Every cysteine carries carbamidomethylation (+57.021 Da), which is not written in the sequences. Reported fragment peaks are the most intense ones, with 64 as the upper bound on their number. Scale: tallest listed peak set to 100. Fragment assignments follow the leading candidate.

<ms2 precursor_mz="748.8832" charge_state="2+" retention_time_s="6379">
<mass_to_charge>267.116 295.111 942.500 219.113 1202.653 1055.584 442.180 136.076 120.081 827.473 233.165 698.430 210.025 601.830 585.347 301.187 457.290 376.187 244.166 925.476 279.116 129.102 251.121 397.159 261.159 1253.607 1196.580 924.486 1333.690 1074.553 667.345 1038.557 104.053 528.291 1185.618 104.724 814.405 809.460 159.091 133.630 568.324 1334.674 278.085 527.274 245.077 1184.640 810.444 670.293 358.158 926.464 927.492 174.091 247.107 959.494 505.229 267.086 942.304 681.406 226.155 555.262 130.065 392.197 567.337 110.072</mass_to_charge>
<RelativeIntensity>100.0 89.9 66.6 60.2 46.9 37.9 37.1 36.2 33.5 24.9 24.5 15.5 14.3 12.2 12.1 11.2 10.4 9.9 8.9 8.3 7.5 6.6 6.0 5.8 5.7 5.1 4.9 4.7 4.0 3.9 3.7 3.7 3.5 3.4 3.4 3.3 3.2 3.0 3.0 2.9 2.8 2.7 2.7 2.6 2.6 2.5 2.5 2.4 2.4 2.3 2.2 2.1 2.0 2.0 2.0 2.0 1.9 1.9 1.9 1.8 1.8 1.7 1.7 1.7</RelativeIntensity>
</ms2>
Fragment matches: {"244.166": "y(2)", "301.187": "y(3)", "457.290": "y(4)", "585.347": "y(5)", "698.430": "y(6)", "827.473": "y(7)", "942.500": "y(8)", "1055.584": "y(9)", "528.291": "y(9)++", "1202.653": "y(10)", "601.830": "y(10)++", "1333.690": "y(11)", "667.345": "y(11)++", "295.111": "b(2)", "442.180": "b(3)", "555.262": "b(4)", "670.293": "b(5)", "1196.580": "b(9)", "1253.607": "b(10)", "129.102": "y(1)-H2O", "226.155": "y(2)-H2O", "568.324": "y(5)-NH3", "681.406": "y(6)-NH3", "809.460": "y(7)-H2O", "810.444": "y(7)-NH3", "924.486": "y(8)-H2O", "925.476": "y(8)-NH3", "1038.557": "y(9)-NH3", "1184.640": "y(10)-H2O", "1185.618": "y(10)-NH3", "267.116": "a(2)", "233.165": "internal-FI-CO", "245.077": "internal-DE", "251.121": "internal-MF-CO", "261.159": "internal-FI", "279.116": "internal-MF", "358.158": "internal-IDE", "376.187": "internal-FID", "505.229": "internal-FIDE", "104.053": "imm. M", "120.081": "imm. F", "136.076": "imm. Y"}
Peptide: YMFIDELQRGPK
Assignment confidence: confident
Chemical formula: C68H105N17O19S | Mass error: +1.7 ppm | Matched intensity: 84% | Precursor neutral mass: 1495.752 Da | Residues the ladder does not order: P11-K12

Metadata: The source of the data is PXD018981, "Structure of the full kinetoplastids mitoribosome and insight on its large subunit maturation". Species in the dataset: Leishmania tarentolae and Trypanosoma cruzi cruzi. Proteins were cut into peptides with trypsin. MS2 spectra: HCD, acquired on Q Exactive.